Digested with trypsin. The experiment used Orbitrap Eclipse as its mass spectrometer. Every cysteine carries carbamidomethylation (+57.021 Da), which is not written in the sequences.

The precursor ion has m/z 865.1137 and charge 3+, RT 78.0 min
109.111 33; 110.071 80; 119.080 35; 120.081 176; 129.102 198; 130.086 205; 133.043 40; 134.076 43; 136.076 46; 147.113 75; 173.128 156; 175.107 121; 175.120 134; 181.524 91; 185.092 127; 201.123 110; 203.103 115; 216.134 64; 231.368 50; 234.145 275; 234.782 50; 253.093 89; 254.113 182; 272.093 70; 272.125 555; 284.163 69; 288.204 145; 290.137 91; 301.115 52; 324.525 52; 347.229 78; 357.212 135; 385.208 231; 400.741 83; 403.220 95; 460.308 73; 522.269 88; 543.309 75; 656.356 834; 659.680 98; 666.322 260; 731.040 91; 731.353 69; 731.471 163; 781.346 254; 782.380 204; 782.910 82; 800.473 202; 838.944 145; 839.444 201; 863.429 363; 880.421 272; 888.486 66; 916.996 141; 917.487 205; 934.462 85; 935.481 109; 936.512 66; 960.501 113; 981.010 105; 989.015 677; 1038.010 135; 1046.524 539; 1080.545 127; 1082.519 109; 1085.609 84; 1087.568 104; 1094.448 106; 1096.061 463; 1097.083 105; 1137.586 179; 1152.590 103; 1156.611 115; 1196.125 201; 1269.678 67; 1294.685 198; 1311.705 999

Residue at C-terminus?
Arginine (R).

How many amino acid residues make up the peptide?
Residue count: 24.

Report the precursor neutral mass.
The m/z less the proton mass (1.00728), all multiplied by 3, is 2592.319 Da.

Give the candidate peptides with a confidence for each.
#1 TTSIVDGSGVLHDPEGLDINELRR | high, 99%

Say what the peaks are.
175.12 y1 +R, 800.47 y6, 400.74 y6++, 1085.61 y9 +GLD, 543.31 y9++, 1311.71 y11 +PE, 656.36 y11++, 838.94 y14++ +LHD, 888.49 y15++ +V, 917.00 y16++ +G, 960.50 y17++ +S, 989.02 y18++ +G, 1046.52 y19++ +D, 1096.06 y20++ +V, 1152.59 y21++ +I, 1196.13 y22++ +S, 203.10 b2 +TT, 290.14 b3 +S, 403.22 b4 +I, 1294.69 y11-NH3, 1038.01 y19-NH3++, 185.09 b2-H2O, 272.13 b3-H2O, 385.21 b4-H2O, 175.11 a2, 173.13 int SI-CO, 201.12 int SI, 253.09 int HD, 357.21 int SGVL, 110.07 Imm-H, 839.44 y14++ isotope

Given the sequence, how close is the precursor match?
Referenced to the computed m/z of 865.1121, the error is +1.9 ppm.

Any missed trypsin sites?
Cleavage was missed after R23, for a total of 1.

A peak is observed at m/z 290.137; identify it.
m/z 290.137 is due to b3, that is, the first 3 residues (TTS), charge 1+.